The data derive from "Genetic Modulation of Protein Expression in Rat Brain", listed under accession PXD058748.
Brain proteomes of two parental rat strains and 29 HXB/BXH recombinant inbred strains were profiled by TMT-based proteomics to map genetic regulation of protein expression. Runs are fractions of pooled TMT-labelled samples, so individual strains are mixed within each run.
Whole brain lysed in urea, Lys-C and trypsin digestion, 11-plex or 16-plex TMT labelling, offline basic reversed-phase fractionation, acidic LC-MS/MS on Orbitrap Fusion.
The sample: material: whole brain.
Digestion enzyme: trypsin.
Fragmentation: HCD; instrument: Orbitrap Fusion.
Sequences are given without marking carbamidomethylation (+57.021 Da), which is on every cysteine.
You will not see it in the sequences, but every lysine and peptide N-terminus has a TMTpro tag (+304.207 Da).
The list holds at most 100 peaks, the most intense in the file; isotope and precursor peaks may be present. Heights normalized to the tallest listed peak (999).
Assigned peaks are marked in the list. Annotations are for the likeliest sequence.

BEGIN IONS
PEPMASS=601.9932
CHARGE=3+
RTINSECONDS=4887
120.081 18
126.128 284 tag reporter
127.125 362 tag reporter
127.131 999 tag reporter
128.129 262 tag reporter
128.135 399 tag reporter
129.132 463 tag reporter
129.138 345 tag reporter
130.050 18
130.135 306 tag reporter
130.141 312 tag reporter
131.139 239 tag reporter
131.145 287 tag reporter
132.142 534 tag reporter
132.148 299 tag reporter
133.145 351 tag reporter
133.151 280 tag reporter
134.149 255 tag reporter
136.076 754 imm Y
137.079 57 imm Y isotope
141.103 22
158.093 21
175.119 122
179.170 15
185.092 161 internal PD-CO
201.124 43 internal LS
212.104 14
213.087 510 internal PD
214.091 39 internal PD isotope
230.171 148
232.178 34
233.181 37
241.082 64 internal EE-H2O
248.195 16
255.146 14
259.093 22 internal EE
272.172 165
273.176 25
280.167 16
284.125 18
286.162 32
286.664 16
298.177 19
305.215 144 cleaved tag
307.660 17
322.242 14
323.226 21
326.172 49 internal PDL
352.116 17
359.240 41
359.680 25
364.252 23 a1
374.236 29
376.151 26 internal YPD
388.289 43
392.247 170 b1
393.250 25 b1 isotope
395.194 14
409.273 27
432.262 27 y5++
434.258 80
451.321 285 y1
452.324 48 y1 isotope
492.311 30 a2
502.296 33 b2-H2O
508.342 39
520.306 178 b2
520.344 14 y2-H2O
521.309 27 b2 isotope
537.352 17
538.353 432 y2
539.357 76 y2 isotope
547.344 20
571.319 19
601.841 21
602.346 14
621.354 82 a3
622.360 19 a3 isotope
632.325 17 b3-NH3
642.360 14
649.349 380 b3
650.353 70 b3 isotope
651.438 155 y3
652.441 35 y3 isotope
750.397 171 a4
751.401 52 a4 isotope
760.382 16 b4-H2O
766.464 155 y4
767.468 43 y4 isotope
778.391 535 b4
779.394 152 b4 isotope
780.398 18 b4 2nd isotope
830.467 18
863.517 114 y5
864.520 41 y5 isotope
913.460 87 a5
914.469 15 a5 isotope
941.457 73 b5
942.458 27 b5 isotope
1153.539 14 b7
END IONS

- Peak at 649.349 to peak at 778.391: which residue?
  A difference of 129.042 is observed; it matches glutamate (E), residue mass 129.043.

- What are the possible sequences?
  SQEEYPDLSK, almost certain, 99%